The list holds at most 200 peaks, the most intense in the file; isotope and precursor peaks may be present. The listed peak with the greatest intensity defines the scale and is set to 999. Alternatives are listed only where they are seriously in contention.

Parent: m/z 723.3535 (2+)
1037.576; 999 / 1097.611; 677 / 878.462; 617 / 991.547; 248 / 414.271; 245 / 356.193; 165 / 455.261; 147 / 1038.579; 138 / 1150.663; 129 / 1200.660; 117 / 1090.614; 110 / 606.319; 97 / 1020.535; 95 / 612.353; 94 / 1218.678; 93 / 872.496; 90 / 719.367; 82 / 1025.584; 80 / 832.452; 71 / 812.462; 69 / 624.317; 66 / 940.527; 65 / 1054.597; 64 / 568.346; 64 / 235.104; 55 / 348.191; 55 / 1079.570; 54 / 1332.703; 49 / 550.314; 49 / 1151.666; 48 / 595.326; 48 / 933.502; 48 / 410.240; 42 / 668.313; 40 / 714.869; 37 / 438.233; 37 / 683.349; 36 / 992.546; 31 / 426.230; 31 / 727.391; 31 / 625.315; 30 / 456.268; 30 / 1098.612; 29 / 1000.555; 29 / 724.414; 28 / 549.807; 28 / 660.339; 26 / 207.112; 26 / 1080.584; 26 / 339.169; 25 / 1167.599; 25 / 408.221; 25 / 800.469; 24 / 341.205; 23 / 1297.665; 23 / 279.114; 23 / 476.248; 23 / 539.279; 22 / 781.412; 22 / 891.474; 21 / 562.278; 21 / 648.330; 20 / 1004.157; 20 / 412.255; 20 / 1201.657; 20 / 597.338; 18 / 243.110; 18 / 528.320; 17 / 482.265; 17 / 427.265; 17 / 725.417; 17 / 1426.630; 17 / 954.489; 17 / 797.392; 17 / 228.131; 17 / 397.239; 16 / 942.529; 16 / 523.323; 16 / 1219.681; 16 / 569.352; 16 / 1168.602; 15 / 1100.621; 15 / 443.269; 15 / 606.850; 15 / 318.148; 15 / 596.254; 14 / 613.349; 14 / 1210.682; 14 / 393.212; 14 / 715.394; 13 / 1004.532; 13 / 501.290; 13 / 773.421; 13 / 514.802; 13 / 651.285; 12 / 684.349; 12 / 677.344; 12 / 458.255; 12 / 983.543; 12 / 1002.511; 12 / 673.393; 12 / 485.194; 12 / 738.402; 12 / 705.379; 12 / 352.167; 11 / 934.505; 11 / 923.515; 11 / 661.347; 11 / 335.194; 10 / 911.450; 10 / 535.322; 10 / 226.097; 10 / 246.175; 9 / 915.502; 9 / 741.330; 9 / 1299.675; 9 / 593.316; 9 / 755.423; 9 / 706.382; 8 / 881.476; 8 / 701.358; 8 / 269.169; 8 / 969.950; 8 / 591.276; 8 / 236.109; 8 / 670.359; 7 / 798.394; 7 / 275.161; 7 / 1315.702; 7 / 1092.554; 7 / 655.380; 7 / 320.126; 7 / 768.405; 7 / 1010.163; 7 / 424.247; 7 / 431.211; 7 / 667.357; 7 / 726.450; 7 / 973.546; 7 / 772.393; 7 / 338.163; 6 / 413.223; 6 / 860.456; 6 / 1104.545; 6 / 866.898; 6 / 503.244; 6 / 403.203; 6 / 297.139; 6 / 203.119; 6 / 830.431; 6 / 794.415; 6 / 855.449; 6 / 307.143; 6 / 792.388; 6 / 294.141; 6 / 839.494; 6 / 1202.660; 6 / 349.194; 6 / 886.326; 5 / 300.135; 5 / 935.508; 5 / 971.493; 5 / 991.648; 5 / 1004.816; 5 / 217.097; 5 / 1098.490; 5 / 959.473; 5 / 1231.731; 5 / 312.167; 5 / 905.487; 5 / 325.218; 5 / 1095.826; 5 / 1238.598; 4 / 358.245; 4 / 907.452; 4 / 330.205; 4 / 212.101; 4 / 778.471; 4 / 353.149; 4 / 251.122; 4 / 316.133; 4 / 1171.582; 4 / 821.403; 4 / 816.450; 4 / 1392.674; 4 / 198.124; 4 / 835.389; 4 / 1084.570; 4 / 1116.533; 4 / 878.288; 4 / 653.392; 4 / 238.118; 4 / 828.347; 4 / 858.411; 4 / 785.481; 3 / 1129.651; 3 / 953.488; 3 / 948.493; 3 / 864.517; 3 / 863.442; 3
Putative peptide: FMFSTLATADSVR
Probability: 90%
Formula: C64H100N16O20S
Precursor error: -6.6 ppm
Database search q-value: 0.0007
Assigned peaks: 1020.54 y10 | 719.37 y7 | 832.45 y8 | 933.50 y9 | 1167.60 y11 | 408.22 y8-NH3^2+ | 279.11 b2 | 476.25 y4 | 648.33 y6 | 1168.60 y11 isotope | 596.25 b5-H2O | 1002.51 y10-H2O | 934.51 y9 isotope | 701.36 y7-H2O | 935.51 y9 2nd isotope | 251.12 a2
Likely also present: INQVLPLEGFSTK (2+), giving 335.19 y3 | 356.19 b3 | 455.26 b4 | 539.28 y5 | 568.35 b5 | 781.41 y7 | 878.46 y8 | 991.55 y9 | 1090.61 y10 | 1218.68 y11

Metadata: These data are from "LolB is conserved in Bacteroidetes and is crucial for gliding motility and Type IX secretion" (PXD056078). Biological source: Flavobacterium johnsoniae. The proteins had been digested by trypsin. The instrument used was timsTOF Pro.